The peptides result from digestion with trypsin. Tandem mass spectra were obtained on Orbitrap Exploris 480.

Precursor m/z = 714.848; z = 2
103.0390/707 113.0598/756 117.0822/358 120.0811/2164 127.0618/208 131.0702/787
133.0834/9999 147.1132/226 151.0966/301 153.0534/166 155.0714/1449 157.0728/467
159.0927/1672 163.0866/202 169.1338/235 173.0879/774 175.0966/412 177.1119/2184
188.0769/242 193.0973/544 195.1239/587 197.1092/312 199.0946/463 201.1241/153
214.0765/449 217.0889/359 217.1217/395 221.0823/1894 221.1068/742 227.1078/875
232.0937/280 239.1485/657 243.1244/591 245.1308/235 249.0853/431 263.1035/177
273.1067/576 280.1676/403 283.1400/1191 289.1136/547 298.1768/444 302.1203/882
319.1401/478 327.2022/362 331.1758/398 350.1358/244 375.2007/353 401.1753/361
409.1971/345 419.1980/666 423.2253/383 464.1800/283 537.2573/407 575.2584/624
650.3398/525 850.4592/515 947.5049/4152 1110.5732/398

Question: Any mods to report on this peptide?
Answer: Yes, it is modified: methylthio (MMTS) blocking on C11.

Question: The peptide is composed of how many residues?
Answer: A total of 13 residues.

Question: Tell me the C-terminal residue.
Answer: Lysine (K)

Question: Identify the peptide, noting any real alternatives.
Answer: SGSSYPSLLQC(+45.99)LK
Estimated confidence: 99%

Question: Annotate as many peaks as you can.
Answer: 147.1132 is y1, 232.0937 is b3, 409.1971 is y3, 464.1800 is b5-H2O, 537.2573 is y4, 650.3398 is y5, 850.4592 is y7, 947.5049 is y8, 1110.5732 is y9